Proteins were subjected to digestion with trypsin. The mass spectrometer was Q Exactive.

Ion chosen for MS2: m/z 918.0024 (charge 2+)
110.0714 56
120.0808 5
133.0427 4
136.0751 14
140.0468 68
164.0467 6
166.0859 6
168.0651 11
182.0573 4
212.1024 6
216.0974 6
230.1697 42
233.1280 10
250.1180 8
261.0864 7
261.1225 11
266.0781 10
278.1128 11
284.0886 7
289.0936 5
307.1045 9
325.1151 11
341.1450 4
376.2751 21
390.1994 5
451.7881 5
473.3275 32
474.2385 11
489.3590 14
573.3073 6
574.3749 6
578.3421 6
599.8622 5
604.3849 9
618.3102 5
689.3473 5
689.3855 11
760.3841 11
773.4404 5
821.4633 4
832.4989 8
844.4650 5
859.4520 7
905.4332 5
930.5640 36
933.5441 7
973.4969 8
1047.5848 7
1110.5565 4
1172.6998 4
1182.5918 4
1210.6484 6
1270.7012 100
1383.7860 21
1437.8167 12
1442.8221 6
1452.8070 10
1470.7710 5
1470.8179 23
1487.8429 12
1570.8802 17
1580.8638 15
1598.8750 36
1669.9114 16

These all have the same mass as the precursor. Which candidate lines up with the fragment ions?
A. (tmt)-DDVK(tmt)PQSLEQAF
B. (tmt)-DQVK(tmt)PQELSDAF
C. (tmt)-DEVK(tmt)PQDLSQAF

(C)
Matched b and y ion counts: 4 for A, 3 for B and 11 for C.

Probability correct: 0.99
Peak annotations:
- b7+, 1270.7012
- intact tag, 230.1697
- b4+, 930.5640
- b10+, 1598.8750
- b9+, 1470.8179
- b8+, 1383.7860
- a10+, 1570.8802
- b11+, 1669.9114
- b10-H2O+, 1580.8638
- b2+, 474.2385
- b9-H2O+, 1452.8070
- b6++, 578.3421
- a9+, 1442.8221
- b3+, 573.3073
- y1+, 166.0859
- y8+, 905.4332
- imm. F, 120.0808
- internal-PQD, 341.1450